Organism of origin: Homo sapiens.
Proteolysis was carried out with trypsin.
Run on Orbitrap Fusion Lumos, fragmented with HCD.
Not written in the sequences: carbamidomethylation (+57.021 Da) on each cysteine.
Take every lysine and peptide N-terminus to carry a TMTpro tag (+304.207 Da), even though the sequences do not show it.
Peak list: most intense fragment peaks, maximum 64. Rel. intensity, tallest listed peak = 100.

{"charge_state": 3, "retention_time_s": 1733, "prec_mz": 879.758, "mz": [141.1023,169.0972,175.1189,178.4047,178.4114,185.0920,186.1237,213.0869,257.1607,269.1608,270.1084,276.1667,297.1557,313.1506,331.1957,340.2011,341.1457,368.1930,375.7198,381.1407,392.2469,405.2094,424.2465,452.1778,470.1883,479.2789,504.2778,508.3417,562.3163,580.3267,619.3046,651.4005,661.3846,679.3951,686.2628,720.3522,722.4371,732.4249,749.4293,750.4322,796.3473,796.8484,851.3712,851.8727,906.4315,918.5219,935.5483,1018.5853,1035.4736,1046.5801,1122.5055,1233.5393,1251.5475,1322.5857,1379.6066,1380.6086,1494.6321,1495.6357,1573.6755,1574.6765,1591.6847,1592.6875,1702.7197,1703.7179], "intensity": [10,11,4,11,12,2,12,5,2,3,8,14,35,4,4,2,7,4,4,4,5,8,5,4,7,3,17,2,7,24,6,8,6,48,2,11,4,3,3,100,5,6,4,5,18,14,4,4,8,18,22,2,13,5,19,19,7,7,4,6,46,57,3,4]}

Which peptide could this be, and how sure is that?
SSTVAPAQPDGAESEWTDVETR
Confidence in the match: 99%

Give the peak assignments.
141.1023 → internal AP-CO
169.0972 → internal AP
175.1189 → y_1
185.0920 → internal PD-CO
213.0869 → internal PD
270.1084 → internal PDG
276.1667 → y_2
297.1557 → internal PAQ
341.1457 → internal QPD
368.1930 → internal APAQ
392.2469 → b_1
405.2094 → y_3
470.1883 → internal PDGAE
479.2789 → b_2
504.2778 → y_4
562.3163 → b_3-H2O
580.3267 → b_3
619.3046 → y_5
651.4005 → a_4
661.3846 → b_4-H2O
679.3951 → b_4
720.3522 → y_6
722.4371 → a_5
732.4249 → b_5-H2O
750.4322 → b_5
796.3473 → y_14^2
796.8484 → y_14^2+i
851.3712 → y_15-H2O^2
851.8727 → y_15-H2O^2+i
906.4315 → y_7
918.5219 → b_7
1018.5853 → a_8
1035.4736 → y_8
1046.5801 → b_8
1122.5055 → y_9
1233.5393 → y_10-H2O
1251.5475 → y_10
1322.5857 → y_11
1379.6066 → y_12
1380.6086 → y_12+i
1494.6321 → y_13
1495.6357 → y_13+i
1573.6755 → y_14-H2O
1574.6765 → y_14-H2O+i
1591.6847 → y_14
1592.6875 → y_14+i
1702.7197 → y_15-NH3
1703.7179 → y_15-NH3+i

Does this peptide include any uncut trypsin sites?
Zero.

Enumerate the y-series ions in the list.
y1, y2, y3, y4, y5, y6, y7, y8, y9, y10, y11, y12, y13 and y14.

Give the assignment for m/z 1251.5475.
The peak at m/z 1251.5475 belongs to y_10, i.e. the last 10 residues (ESEWTDVETR), charge 1+.